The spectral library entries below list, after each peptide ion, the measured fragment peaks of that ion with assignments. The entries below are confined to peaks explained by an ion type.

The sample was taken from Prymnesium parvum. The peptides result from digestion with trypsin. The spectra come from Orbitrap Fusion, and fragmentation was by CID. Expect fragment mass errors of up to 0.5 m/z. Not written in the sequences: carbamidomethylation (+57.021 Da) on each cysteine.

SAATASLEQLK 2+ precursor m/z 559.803
243.18 6 y2-NH3
313.11 6 b4-H2O
331.12 13 b4
384.12 8 b5-H2O
394.95 8 y7++
402.24 14 b5
480.79 10 y9++
489.21 10 b6
517.39 20 y4
550.77 100 parent-H2O++
717.48 24 y6
718.46 14 y6 M+1
788.64 12 y7
889.64 12 y8
944.58 5 a10
960.60 8 y9
972.44 7 b10
973.50 6 b10 M+1
Conf.: 0.99

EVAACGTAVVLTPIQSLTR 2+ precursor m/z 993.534
604.33 5 y5
699.29 5 y6-H2O
742.29 11 b8-H2O
760.28 21 b8
814.46 100 y7
841.27 21 b9-H2O
844.03 6 y16++
859.36 21 b9
879.46 10 y17++
915.55 98 y8
940.59 8 b10-H2O
958.54 22 b10
984.47 20 parent-H2O++
1028.64 48 y9
1053.68 13 b11-H2O
1071.59 20 b11
1127.62 39 y10
1154.68 18 b12-H2O
1172.67 28 b12
1226.76 31 y11
1297.85 8 y12
1382.69 5 b14
1686.78 10 y16
Conf.: 0.99

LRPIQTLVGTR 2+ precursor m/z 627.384
253.21 35 b2-NH3
270.24 20 b2
316.17 4 y3-NH3
333.19 4 y3
339.19 2 a3
432.36 3 y4
492.80 7 y9++
545.37 3 y5
570.83 2 y10++
608.49 3 b5
618.35 14 parent-H2O++
646.45 8 y6
709.44 2 b6
774.51 9 y7
822.55 6 b7
893.67 3 a8
921.64 11 b8
922.63 1 b8 M+1
978.62 3 b9
984.64 100 y9
985.70 2 y9 M+1
1079.76 8 b10
Conf.: 0.99

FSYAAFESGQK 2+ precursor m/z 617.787
207.16 15 a2
235.15 24 b2
332.21 14 y3
380.18 33 b3-H2O
381.09 5 b3-H2O M+1
398.11 19 b3
419.23 38 y4
420.25 5 y4 M+1
441.20 13 a4
451.22 4 b4-H2O
469.19 38 b4
470.21 8 b4 M+1
500.69 29 y9++
522.21 34 b5-H2O
523.20 7 b5-H2O M+1
540.29 37 b5
541.25 10 b5 M+1
544.38 3 y10++
548.27 37 y5
549.20 8 y5 M+1
608.86 35 parent-H2O++
669.30 11 b6-H2O
687.22 16 b6
695.41 100 y6
696.31 32 y6 M+1
749.36 4 y7-NH3
766.48 88 y7
767.41 31 y7 M+1
816.34 13 b7
817.43 4 b7 M+1
837.42 58 y8
838.41 18 y8 M+1
903.49 4 b8
960.53 4 b9
1000.59 49 y9
1001.49 20 y9 M+1
1071.52 3 b10-NH3
1087.56 7 y10
1088.51 21 b10
1089.54 8 b10 M+1
Conf.: 0.99

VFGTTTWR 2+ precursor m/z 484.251
175.14 2 y1
219.14 38 a2
247.15 30 b2
304.26 5 b3
361.20 3 y2
387.23 2 b4-H2O
405.17 6 b4
434.65 4 y7++
462.25 6 y3
475.23 55 parent-H2O++
506.24 1 b5
563.30 10 y4
664.36 5 y5
665.38 2 y5 M+1
703.41 4 y6-H2O
721.44 100 y6
868.44 8 y7
Conf.: 0.99